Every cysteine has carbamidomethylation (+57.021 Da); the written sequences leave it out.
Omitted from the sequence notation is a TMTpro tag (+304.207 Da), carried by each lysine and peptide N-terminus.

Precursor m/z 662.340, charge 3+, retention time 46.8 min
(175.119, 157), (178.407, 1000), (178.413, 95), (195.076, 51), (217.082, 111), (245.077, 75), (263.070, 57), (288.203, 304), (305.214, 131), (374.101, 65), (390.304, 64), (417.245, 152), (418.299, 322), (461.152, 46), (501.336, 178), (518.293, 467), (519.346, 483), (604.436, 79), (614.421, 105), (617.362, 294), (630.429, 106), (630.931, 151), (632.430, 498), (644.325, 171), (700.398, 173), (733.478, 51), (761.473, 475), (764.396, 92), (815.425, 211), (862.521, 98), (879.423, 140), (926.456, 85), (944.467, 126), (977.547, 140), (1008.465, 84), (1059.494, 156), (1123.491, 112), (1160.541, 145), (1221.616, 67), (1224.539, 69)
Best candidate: ITLETDEDM[Oxidation]VTEIR (high)
Modified residues: oxidation on M9 | Calculated monoisotopic mass: 1983.9995 Da | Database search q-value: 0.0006 | Protein: Splicing factor 3B subunit 3 (SF3B3, Q15393) | Species: Homo sapiens | Neutral mass: 1983.998 Da | Order taken from the database: none
Labelled peaks:
(175.119, 157) [y1], (178.407, 1000) [none], (178.413, 95) [none], (195.076, 51) [none], (217.082, 111) [internal-TD], (245.077, 75) [internal-DE], (263.070, 57) [internal-DM[Oxidation]], (288.203, 304) [y2], (305.214, 131) [whole tag], (374.101, 65) [none], (390.304, 64) [a1], (417.245, 152) [y3], (418.299, 322) [b1], (461.152, 46) [internal-TDED], (501.336, 178) [b2-H2O], (518.293, 467) [y4], (519.346, 483) [b2], (604.436, 79) [a3], (614.421, 105) [b3-H2O], (617.362, 294) [y5], (630.429, 106) [none], (630.931, 151) [none], (632.430, 498) [b3], (644.325, 171) [none], (700.398, 173) [y6-CH4SO], (733.478, 51) [a4], (761.473, 475) [b4], (764.396, 92) [y6], (815.425, 211) [y7-CH4SO], (862.521, 98) [b5], (879.423, 140) [y7], (926.456, 85) [none], (944.467, 126) [y8-CH4SO], (977.547, 140) [b6], (1008.465, 84) [y8], (1059.494, 156) [y9-CH4SO], (1123.491, 112) [y9], (1160.541, 145) [y10-CH4SO], (1221.616, 67) [b8], (1224.539, 69) [y10]

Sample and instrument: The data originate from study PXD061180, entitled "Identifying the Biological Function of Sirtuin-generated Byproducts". The biological material was derived from Homo sapiens. Sample details: strain: HCT116; material: cell lysate; extract: soluble fraction after 48-58 °C heat gradient; multiplexed treatments: water control, O-acetyl-ADP-ribose, ADP-ribose, nicotinamide, NAD, AMP (1 mM each). Peptides were generated by digestion with trypsin. Instrument and fragmentation method: Orbitrap Fusion Lumos, HCD.